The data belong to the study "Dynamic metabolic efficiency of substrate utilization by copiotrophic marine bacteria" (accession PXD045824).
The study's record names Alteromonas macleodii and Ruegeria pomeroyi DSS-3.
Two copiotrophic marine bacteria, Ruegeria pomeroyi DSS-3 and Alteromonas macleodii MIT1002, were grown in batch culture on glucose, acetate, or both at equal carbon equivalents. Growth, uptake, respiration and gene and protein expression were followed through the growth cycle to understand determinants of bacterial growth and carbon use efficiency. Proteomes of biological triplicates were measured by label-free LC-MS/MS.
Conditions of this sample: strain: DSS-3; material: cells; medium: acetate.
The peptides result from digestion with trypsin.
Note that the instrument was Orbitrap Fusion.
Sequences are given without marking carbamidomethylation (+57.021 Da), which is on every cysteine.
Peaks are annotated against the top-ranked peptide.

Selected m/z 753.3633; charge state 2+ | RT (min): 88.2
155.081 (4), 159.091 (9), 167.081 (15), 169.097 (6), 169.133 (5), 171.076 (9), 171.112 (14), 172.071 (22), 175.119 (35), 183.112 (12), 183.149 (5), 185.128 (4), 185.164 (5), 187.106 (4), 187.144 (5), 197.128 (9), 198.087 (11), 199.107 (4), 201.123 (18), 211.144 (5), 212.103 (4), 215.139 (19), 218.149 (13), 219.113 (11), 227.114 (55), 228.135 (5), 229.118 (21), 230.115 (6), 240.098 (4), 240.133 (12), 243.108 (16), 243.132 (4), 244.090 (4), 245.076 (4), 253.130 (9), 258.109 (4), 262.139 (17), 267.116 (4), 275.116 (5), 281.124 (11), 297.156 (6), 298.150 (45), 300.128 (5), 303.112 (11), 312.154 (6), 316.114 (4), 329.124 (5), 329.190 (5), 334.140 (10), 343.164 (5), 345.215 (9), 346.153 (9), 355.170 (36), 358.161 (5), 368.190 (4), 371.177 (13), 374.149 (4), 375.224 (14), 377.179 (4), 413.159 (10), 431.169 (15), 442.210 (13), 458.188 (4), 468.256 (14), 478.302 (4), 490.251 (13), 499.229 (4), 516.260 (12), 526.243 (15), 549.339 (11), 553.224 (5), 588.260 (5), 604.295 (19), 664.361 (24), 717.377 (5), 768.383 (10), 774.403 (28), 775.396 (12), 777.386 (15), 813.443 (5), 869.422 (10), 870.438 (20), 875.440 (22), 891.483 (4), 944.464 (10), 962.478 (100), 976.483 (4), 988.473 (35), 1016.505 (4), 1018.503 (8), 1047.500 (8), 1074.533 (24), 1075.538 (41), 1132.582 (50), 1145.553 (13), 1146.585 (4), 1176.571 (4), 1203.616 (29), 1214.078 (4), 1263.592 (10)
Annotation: 262.139 y2 +DK, 375.224 y3 +L, 490.251 y4 +D, 604.295 y5 +N, 717.377 y6 +L, 774.403 y7 +G, 875.440 y8 +T, 962.478 y9 +S, 1132.582 y11 +GI, 1203.616 y12 +A, 172.071 b3 +GGG, 303.112 b4 +M, 374.149 b5 +A, 431.169 b6 +G, 944.464 y9-H2O, 413.159 b6-H2O, 526.243 b7-H2O, 275.116 a4, 346.153 a5, 343.164 int LND, 458.188 int NDLD
Leading candidate: GGGMAGISTGLNDLDK
How sure: 99%
Competing matches: none
Molecular formula: C61H104N18O24S
Calculated monoisotopic mass: 1504.7192 Da
Error: -4.7 ppm
Intensity explained: 32%
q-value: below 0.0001
Protein match: Replicative DNA helicase (dnaB, Q5LQ41)
Location: 193-208
Precursor neutral mass: 1504.712 Da
Stretches of unproven order: D15-K16